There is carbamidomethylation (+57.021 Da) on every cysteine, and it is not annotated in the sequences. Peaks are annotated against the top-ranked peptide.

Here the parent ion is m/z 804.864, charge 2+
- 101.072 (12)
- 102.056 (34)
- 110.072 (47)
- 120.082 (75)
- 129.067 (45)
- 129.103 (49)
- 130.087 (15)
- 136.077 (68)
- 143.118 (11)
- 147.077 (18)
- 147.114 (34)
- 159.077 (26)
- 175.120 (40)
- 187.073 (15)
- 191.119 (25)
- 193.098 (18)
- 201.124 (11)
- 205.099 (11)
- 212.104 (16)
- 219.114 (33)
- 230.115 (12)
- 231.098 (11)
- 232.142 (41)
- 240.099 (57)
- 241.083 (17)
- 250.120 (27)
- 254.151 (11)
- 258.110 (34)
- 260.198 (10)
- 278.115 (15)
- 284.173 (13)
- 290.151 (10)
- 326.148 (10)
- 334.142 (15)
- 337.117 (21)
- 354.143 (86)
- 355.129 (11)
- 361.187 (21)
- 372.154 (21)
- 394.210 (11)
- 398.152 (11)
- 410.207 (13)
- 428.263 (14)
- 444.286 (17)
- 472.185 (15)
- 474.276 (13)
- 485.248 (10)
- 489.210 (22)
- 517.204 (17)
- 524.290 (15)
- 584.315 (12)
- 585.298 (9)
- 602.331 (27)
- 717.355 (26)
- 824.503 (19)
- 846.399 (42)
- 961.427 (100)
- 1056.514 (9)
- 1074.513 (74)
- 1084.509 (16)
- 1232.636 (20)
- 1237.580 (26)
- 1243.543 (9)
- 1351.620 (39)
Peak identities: y(1) 175.120, y(2) 232.142, y(3) 361.187, y(5) 602.331, y(6) 717.355, y(7) 846.399, y(8) 961.427, y(9) 1074.513, y(10) 1237.580, y(11) 1351.620, b(2) 258.110, b(3) 372.154, y(5)-H2O 584.315, y(5)-NH3 585.298, b(2)-H2O 240.099, b(2)-NH3 241.083, b(3)-H2O 354.143, b(3)-NH3 355.129, b(4)-H2O 517.204, a(1) 102.056, a(2) 230.115, int EG-CO 159.077, int EG 187.073, int NY-CO 250.120, int NY 278.115, imm Q 101.072, imm Y 136.077
Best match: EQNYLDEDQLEGR
Confidence: 99%
Modifications: none
Chemical formula: C66H101N19O28
Calculated monoisotopic mass: 1607.7063 Da
Intensity explained: 56%
Cleavages seen: 10 of 12
Neutral mass: 1607.713 Da

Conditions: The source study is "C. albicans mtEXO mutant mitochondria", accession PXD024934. This sample is of Candida albicans origin. Sample conditions: material: isolated mitochondria; extract: FASP trypsin digest. Digestion of the proteins employed trypsin. Note that the data were acquired on LTQ Orbitrap Elite with HCD fragmentation.